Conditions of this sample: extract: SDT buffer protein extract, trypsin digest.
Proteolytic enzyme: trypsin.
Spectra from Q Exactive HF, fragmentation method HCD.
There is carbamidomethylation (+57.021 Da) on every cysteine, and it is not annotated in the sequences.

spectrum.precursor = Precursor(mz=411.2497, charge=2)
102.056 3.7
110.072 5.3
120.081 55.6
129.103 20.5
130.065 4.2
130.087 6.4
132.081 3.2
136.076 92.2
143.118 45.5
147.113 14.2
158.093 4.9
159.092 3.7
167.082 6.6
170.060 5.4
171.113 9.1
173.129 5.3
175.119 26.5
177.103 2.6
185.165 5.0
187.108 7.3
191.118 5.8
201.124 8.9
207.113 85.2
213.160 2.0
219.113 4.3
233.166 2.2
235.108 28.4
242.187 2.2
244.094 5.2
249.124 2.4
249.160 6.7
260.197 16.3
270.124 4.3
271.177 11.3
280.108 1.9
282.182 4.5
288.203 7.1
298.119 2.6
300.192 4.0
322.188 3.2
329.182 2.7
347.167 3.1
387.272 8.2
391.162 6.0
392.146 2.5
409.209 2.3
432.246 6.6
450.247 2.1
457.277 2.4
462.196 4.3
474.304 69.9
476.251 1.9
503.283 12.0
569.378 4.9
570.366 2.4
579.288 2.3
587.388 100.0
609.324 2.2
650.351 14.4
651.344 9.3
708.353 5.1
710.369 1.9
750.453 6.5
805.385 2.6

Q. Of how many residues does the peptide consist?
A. Length: 7 residues.

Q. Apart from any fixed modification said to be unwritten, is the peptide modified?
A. Negative.

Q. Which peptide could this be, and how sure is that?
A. AYLSVLR 99%

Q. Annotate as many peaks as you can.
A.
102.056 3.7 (?)
110.072 5.3 (?)
120.081 55.6 (?)
129.103 20.5 (?)
130.065 4.2 (?)
130.087 6.4 (?)
132.081 3.2 (?)
136.076 92.2 (Y immonium)
143.118 45.5 (?)
147.113 14.2 (?)
158.093 4.9 (y1-NH3)
159.092 3.7 (?)
167.082 6.6 (?)
170.060 5.4 (?)
171.113 9.1 (?)
173.129 5.3 (int LS-CO)
175.119 26.5 (y1)
177.103 2.6 (?)
185.165 5.0 (int VL-CO)
187.108 7.3 (int SV)
191.118 5.8 (?)
201.124 8.9 (int LS)
207.113 85.2 (a2)
213.160 2.0 (int VL)
219.113 4.3 (?)
233.166 2.2 (?)
235.108 28.4 (b2)
242.187 2.2 (?)
244.094 5.2 (?)
249.124 2.4 (?)
249.160 6.7 (?)
260.197 16.3 (?)
270.124 4.3 (?)
271.177 11.3 (y2-NH3)
280.108 1.9 (?)
282.182 4.5 (int LSV-H2O)
288.203 7.1 (y2)
298.119 2.6 (?)
300.192 4.0 (int LSV)
322.188 3.2 (?)
329.182 2.7 (?)
347.167 3.1 (?)
387.272 8.2 (y3)
391.162 6.0 (?)
392.146 2.5 (?)
409.209 2.3 (?)
432.246 6.6 (?)
450.247 2.1 (?)
457.277 2.4 (y4-NH3)
462.196 4.3 (?)
474.304 69.9 (y4)
476.251 1.9 (?)
503.283 12.0 (?)
569.378 4.9 (y5-H2O)
570.366 2.4 (y5-NH3)
579.288 2.3 (?)
587.388 100.0 (y5)
609.324 2.2 (?)
650.351 14.4 (?)
651.344 9.3 (?)
708.353 5.1 (?)
710.369 1.9 (?)
750.453 6.5 (y6)
805.385 2.6 (?)

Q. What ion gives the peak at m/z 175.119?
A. At m/z 175.119: y1, corresponding to the last residue (R), charge 1+.

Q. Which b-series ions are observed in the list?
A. b2.

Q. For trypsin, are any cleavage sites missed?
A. No missed sites.

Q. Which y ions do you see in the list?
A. y1, y2, y3, y4, y5 and y6.